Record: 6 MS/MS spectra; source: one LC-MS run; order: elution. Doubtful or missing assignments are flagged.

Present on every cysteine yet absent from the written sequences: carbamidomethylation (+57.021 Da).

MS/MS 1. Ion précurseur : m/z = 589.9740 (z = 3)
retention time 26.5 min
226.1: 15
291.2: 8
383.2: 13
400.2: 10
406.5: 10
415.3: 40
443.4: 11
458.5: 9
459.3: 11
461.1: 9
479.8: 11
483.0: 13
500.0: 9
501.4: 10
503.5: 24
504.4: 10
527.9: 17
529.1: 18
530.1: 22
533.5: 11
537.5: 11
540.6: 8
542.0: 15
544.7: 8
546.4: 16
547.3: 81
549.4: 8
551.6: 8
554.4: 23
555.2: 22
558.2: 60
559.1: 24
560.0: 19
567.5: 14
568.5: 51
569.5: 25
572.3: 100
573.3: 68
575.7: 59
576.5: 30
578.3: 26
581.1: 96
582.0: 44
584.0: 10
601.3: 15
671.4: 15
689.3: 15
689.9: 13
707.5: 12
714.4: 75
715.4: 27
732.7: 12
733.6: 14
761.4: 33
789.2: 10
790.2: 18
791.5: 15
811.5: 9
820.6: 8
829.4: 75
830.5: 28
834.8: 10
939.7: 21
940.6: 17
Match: unidentified

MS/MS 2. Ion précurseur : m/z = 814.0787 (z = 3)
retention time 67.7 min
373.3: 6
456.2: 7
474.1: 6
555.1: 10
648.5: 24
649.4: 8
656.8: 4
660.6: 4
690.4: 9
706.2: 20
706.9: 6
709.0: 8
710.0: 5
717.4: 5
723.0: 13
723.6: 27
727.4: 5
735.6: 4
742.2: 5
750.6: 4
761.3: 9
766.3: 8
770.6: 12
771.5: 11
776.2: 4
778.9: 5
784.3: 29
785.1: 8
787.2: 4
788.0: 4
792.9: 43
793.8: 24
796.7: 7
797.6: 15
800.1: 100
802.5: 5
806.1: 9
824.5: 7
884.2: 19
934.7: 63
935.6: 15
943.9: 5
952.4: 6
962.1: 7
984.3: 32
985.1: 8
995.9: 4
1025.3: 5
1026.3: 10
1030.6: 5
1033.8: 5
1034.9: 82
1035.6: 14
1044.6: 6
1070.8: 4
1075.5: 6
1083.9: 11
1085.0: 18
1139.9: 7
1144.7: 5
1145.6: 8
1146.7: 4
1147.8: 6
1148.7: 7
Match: [Carbamyl]-TEVTVTKVEDRDTVGTQYVEK
Match probability: 85%
Not ruled out: something unlisted (confidence 15%)
Elemental formula: C103H170N28O40 | Mass error: +0.6 ppm | Matched intensity: 57% | Bond coverage: 12 of 20 | Protein match: Uncharacterized protein YxkC (yxkC, P94356) | Taxon: Bacillus subtilis | Stretches of unproven order: R11-D12, T13-V14, G15-K21
Fragment matches:
373.3: 6 = b3
456.2: 7 = b4-H2O
474.1: 6 = b4
555.1: 10 = ?
648.5: 24 = y11++
649.4: 8 = ?
656.8: 4 = ?
660.6: 4 = ?
690.4: 9 = ?
706.2: 20 = y12++
706.9: 6 = ?
709.0: 8 = b12++
710.0: 5 = ?
717.4: 5 = ?
723.0: 13 = ?
723.6: 27 = ?
727.4: 5 = ?
735.6: 4 = ?
742.2: 5 = ?
750.6: 4 = ?
761.3: 9 = y13-H2O++
766.3: 8 = y20+++
770.6: 12 = y13++
771.5: 11 = ?
776.2: 4 = ?
778.9: 5 = ?
784.3: 29 = b7-H2O
785.1: 8 = b7-H2O iso1
787.2: 4 = ?
788.0: 4 = ?
792.9: 43 = ?
793.8: 24 = ?
796.7: 7 = ?
797.6: 15 = ?
800.1: 100 = b14-H2O++
802.5: 5 = b7
806.1: 9 = ?
824.5: 7 = y7
884.2: 19 = y15++
934.7: 63 = y16++
935.6: 15 = ?
943.9: 5 = ?
952.4: 6 = ?
962.1: 7 = ?
984.3: 32 = y17++
985.1: 8 = ?
995.9: 4 = ?
1025.3: 5 = ?
1026.3: 10 = ?
1030.6: 5 = b9
1033.8: 5 = ?
1034.9: 82 = y18++
1035.6: 14 = ?
1044.6: 6 = ?
1070.8: 4 = ?
1075.5: 6 = ?
1083.9: 11 = y19++
1085.0: 18 = ?
1139.9: 7 = ?
1144.7: 5 = ?
1145.6: 8 = b10
1146.7: 4 = b10 iso1
1147.8: 6 = ?
1148.7: 7 = y20++

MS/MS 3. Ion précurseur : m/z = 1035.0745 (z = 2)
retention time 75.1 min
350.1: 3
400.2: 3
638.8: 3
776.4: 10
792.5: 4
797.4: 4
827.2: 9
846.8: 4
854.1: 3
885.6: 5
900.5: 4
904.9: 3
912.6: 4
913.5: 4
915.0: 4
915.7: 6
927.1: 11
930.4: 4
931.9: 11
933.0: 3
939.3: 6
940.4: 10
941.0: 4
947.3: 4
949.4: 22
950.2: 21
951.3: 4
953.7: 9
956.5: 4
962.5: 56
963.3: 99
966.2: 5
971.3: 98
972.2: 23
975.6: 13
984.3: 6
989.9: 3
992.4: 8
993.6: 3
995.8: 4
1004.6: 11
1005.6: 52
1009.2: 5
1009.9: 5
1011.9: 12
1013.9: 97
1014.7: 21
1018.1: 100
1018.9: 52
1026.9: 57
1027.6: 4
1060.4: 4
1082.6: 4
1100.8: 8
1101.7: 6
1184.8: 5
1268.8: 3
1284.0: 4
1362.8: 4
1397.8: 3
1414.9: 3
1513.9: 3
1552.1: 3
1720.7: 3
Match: [Carbamyl]-ENIRVNSISAGPIRTLSAK
Match probability: 85%
Not ruled out: something unlisted (confidence 15%)
Elemental formula: C87H153N29O29 | Mass error: -2.2 ppm | Matched intensity: 31% | Bond coverage: 8 of 18 | Protein match: Enoyl-[acyl-carrier-protein] reductase [NADH] FabI (fabI, P54616) | Taxon: Bacillus subtilis | Stretches of unproven order: N2-R4, N6-I8, A10-G11, P12-R14, T15-A18
Fragment matches:
350.1: 3 = ?
400.2: 3 = ?
638.8: 3 = ?
776.4: 10 = b14++
792.5: 4 = ?
797.4: 4 = ?
827.2: 9 = ?
846.8: 4 = ?
854.1: 3 = ?
885.6: 5 = y8
900.5: 4 = ?
904.9: 3 = ?
912.6: 4 = ?
913.5: 4 = ?
915.0: 4 = ?
915.7: 6 = ?
927.1: 11 = ?
930.4: 4 = ?
931.9: 11 = ?
933.0: 3 = ?
939.3: 6 = ?
940.4: 10 = ?
941.0: 4 = ?
947.3: 4 = ?
949.4: 22 = y18++
950.2: 21 = ?
951.3: 4 = ?
953.7: 9 = ?
956.5: 4 = ?
962.5: 56 = b18++
963.3: 99 = ?
966.2: 5 = ?
971.3: 98 = ?
972.2: 23 = ?
975.6: 13 = ?
984.3: 6 = ?
989.9: 3 = ?
992.4: 8 = ?
993.6: 3 = ?
995.8: 4 = ?
1004.6: 11 = ?
1005.6: 52 = ?
1009.2: 5 = ?
1009.9: 5 = ?
1011.9: 12 = ?
1013.9: 97 = y10
1014.7: 21 = y10 iso1
1018.1: 100 = ?
1018.9: 52 = ?
1026.9: 57 = precursor-NH3++
1027.6: 4 = ?
1060.4: 4 = ?
1082.6: 4 = y11-H2O
1100.8: 8 = y11
1101.7: 6 = y11 iso1
1184.8: 5 = b11
1268.8: 3 = ?
1284.0: 4 = ?
1362.8: 4 = ?
1397.8: 3 = y14-NH3
1414.9: 3 = y14
1513.9: 3 = y15
1552.1: 3 = ?
1720.7: 3 = ?

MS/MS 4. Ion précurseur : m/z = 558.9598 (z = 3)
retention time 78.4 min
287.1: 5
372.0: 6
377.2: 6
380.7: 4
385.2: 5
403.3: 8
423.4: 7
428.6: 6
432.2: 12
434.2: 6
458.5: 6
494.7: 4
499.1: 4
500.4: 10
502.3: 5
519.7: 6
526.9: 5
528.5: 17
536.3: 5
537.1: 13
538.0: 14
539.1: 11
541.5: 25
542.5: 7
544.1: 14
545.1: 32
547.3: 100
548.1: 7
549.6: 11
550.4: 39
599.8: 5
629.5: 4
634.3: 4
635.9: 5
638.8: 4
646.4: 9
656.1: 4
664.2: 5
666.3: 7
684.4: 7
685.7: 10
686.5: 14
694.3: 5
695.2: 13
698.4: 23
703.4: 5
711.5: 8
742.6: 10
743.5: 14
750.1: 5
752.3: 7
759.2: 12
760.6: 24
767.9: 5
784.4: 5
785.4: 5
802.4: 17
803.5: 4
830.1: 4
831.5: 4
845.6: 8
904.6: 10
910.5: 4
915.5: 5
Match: TGQTADEVLNTLNK[Carbamyl]K
Match probability: 85%
Not ruled out: something unlisted (confidence 15%)
Elemental formula: C69H119N21O27 | Mass error: -0.5 ppm | Matched intensity: 16% | Bond coverage: 7 of 14 | Protein match: Acetate kinase (ackA, P37877) | Taxon: Bacillus subtilis | Stretches of unproven order: T1-G2, T4-E7, T11-L12, N13-K15
Fragment matches:
287.1: 5 = b3
372.0: 6 = ?
377.2: 6 = ?
380.7: 4 = ?
385.2: 5 = ?
403.3: 8 = ?
423.4: 7 = ?
428.6: 6 = ?
432.2: 12 = y3
434.2: 6 = ?
458.5: 6 = ?
494.7: 4 = ?
499.1: 4 = ?
500.4: 10 = ?
502.3: 5 = ?
519.7: 6 = ?
526.9: 5 = ?
528.5: 17 = ?
536.3: 5 = ?
537.1: 13 = ?
538.0: 14 = ?
539.1: 11 = ?
541.5: 25 = ?
542.5: 7 = ?
544.1: 14 = ?
545.1: 32 = ?
547.3: 100 = ?
548.1: 7 = ?
549.6: 11 = ?
550.4: 39 = ?
599.8: 5 = ?
629.5: 4 = ?
634.3: 4 = ?
635.9: 5 = ?
638.8: 4 = ?
646.4: 9 = y5
656.1: 4 = ?
664.2: 5 = ?
666.3: 7 = ?
684.4: 7 = ?
685.7: 10 = ?
686.5: 14 = ?
694.3: 5 = ?
695.2: 13 = y12++
698.4: 23 = ?
703.4: 5 = b7
711.5: 8 = ?
742.6: 10 = ?
743.5: 14 = ?
750.1: 5 = ?
752.3: 7 = ?
759.2: 12 = y13++
760.6: 24 = y6
767.9: 5 = ?
784.4: 5 = b8-H2O
785.4: 5 = ?
802.4: 17 = b8
803.5: 4 = b8 iso1
830.1: 4 = ?
831.5: 4 = ?
845.6: 8 = ?
904.6: 10 = ?
910.5: 4 = ?
915.5: 5 = b9

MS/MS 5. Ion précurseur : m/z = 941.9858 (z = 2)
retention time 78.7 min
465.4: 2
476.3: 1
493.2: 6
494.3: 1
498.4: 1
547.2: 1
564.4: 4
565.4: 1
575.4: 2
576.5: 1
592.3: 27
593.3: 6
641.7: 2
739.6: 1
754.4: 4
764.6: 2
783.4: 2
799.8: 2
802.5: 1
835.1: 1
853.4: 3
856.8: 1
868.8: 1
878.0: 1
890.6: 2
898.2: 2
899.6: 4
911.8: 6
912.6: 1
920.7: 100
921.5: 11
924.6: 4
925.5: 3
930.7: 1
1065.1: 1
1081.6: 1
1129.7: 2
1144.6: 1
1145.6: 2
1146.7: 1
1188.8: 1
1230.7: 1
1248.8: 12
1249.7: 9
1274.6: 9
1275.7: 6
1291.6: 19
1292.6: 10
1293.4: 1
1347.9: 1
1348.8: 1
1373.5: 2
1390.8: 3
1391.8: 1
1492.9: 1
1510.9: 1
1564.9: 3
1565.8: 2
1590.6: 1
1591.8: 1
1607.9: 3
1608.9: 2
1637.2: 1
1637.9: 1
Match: AGNIHVPIGK[Carbamyl]VSFEDEK
Match probability: 85%
Not ruled out: something unlisted (confidence 15%)
Elemental formula: C83H131N23O27 | Mass error: -0.8 ppm | Matched intensity: 35% | Bond coverage: 5 of 16 | Protein match: Large ribosomal subunit protein uL1 (rplA, Q06797) | Taxon: Bacillus subtilis | Stretches of unproven order: A1-H5, P7-K10, S12-D15, E16-K17
Fragment matches:
465.4: 2 = ?
476.3: 1 = ?
493.2: 6 = b5
494.3: 1 = b5 iso1
498.4: 1 = ?
547.2: 1 = ?
564.4: 4 = a6
565.4: 1 = ?
575.4: 2 = b6-NH3
576.5: 1 = b6-NH3 iso1
592.3: 27 = b6
593.3: 6 = b6 iso1
641.7: 2 = ?
739.6: 1 = ?
754.4: 4 = y6
764.6: 2 = ?
783.4: 2 = ?
799.8: 2 = ?
802.5: 1 = ?
835.1: 1 = ?
853.4: 3 = y7
856.8: 1 = ?
868.8: 1 = ?
878.0: 1 = ?
890.6: 2 = ?
898.2: 2 = ?
899.6: 4 = ?
911.8: 6 = ?
912.6: 1 = ?
920.7: 100 = ?
921.5: 11 = ?
924.6: 4 = ?
925.5: 3 = ?
930.7: 1 = ?
1065.1: 1 = ?
1081.6: 1 = ?
1129.7: 2 = b11
1144.6: 1 = ?
1145.6: 2 = ?
1146.7: 1 = ?
1188.8: 1 = ?
1230.7: 1 = ?
1248.8: 12 = ?
1249.7: 9 = ?
1274.6: 9 = y11-NH3
1275.7: 6 = y11-NH3 iso1
1291.6: 19 = y11
1292.6: 10 = y11 iso1
1293.4: 1 = ?
1347.9: 1 = ?
1348.8: 1 = ?
1373.5: 2 = ?
1390.8: 3 = y12
1391.8: 1 = y12 iso1
1492.9: 1 = ?
1510.9: 1 = ?
1564.9: 3 = ?
1565.8: 2 = ?
1590.6: 1 = ?
1591.8: 1 = ?
1607.9: 3 = b15
1608.9: 2 = b15 iso1
1637.2: 1 = ?
1637.9: 1 = ?

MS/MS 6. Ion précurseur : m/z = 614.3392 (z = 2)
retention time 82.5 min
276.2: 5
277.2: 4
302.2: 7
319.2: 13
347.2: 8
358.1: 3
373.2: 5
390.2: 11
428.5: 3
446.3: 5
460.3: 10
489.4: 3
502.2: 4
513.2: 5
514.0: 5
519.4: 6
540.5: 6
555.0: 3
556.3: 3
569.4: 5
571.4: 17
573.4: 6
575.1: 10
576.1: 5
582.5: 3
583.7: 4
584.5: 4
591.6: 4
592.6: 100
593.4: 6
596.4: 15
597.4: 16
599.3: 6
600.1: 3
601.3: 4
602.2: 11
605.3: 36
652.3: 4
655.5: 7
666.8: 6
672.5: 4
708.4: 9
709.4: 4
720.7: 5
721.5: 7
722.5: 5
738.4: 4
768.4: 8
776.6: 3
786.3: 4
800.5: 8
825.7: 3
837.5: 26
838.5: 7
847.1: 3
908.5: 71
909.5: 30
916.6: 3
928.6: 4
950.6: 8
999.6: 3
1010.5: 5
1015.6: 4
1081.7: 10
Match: [Carbamyl]-GQAQQVIELAK
Match probability: 40%
Not ruled out: something unlisted (confidence 60%)
Fragment matches:
276.2: 5 = ?
277.2: 4 = ?
302.2: 7 = ?
319.2: 13 = ?
347.2: 8 = ?
358.1: 3 = ?
373.2: 5 = ?
390.2: 11 = ?
428.5: 3 = ?
446.3: 5 = ?
460.3: 10 = y4
489.4: 3 = ?
502.2: 4 = ?
513.2: 5 = ?
514.0: 5 = ?
519.4: 6 = ?
540.5: 6 = ?
555.0: 3 = ?
556.3: 3 = ?
569.4: 5 = ?
571.4: 17 = ?
573.4: 6 = y5
575.1: 10 = ?
576.1: 5 = ?
582.5: 3 = ?
583.7: 4 = ?
584.5: 4 = ?
591.6: 4 = ?
592.6: 100 = ?
593.4: 6 = ?
596.4: 15 = ?
597.4: 16 = ?
599.3: 6 = ?
600.1: 3 = ?
601.3: 4 = ?
602.2: 11 = ?
605.3: 36 = precursor-H2O++
652.3: 4 = ?
655.5: 7 = ?
666.8: 6 = ?
672.5: 4 = y6
708.4: 9 = ?
709.4: 4 = ?
720.7: 5 = ?
721.5: 7 = ?
722.5: 5 = ?
738.4: 4 = ?
768.4: 8 = b7
776.6: 3 = ?
786.3: 4 = ?
800.5: 8 = y7
825.7: 3 = ?
837.5: 26 = ?
838.5: 7 = ?
847.1: 3 = ?
908.5: 71 = ?
909.5: 30 = ?
916.6: 3 = ?
928.6: 4 = y8
950.6: 8 = ?
999.6: 3 = y9
1010.5: 5 = b9
1015.6: 4 = ?
1081.7: 10 = b10

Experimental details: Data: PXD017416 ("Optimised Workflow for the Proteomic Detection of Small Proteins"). The specimen is from Bacillus subtilis subsp. subtilis str. 168. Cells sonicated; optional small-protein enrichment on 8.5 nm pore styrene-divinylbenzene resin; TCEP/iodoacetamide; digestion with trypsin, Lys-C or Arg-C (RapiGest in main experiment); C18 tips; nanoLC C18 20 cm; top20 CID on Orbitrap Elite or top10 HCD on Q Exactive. Digest: trypsin. The spectra were recorded with CID fragmentation. Low-resolution MS/MS; allow 0.5 m/z on fragment masses.